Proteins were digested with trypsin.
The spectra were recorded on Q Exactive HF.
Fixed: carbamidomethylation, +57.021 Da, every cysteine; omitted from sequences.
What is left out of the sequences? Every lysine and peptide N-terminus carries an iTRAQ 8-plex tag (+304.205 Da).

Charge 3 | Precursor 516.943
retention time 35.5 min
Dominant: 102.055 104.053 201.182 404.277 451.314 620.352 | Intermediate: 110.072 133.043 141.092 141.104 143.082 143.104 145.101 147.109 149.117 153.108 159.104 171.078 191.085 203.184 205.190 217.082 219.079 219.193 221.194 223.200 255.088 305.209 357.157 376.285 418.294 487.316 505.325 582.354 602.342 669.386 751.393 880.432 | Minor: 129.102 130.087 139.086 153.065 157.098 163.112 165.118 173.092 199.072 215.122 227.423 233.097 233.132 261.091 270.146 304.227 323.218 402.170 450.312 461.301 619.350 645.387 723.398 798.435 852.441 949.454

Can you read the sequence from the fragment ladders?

The neutral mass of the precursor (m/z 516.943, 3+) is 1547.807 Da.

The y-ion series, read from the C-terminus, with a start of 19.018 (water plus a proton):
y1 451.314: +432.296 = K(+304.21)
y2 582.354: +131.040 = M
y3 669.386: +87.032 = S
y4 798.435: +129.049 = E
Final y -> MH+: 750.38 = a gap, left open

b series, N-terminal end first, starting from the mass of a proton (1.007):
b1 404.277: +403.270 = V with the terminal +304.21
b2 505.325: +101.048 = T
b3 620.352: +115.027 = D
b4 751.393: +131.041 = M
b5 880.432: +129.039 = E
Mass difference, last b ion to MH+ minus H2O: 650.37 = a gap, left open

The assignment is VTDMESMK, and calculation gives its mass as 1547.815 Da.

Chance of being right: 99%
Annotated peaks: 102.055 [Imm-E], 104.053 [Imm-M], 191.085 [internal SM-28], 199.072 [internal TD-18], 217.082 [internal TD], 219.079 [internal SM], 261.091 [internal ME], 305.209 [intact tag], 376.285 [a1], 404.277 [b1], 451.314 [y1], 487.316 [b2-18], 505.325 [b2], 582.354 [y2], 602.342 [b3-18], 620.352 [b3], 669.386 [y3], 723.398 [a4], 751.393 [b4], 798.435 [y4], 852.441 [a5], 880.432 [b5], 949.454 [b6-18]